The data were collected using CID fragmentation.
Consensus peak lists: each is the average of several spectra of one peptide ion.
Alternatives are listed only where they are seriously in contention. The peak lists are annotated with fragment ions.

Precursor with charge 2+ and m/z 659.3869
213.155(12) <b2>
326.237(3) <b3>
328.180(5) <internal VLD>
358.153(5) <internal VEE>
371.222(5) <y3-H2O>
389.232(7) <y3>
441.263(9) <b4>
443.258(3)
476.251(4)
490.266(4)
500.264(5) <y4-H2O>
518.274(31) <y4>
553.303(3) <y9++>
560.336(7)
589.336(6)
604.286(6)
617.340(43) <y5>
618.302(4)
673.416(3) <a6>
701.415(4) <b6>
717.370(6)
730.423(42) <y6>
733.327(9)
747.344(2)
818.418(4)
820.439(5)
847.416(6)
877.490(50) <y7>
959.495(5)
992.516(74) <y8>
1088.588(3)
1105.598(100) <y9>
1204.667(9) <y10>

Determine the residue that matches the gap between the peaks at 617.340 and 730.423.
The match is leucine or isoleucine (L/I): gap 113.083, residue mass 113.084.

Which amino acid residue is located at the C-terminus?
That is lysine (K).

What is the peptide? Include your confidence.
1. LVLDFLVEELK - 99%

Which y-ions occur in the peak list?
y3, y4, y5, y6, y7, y8, y9 and y10.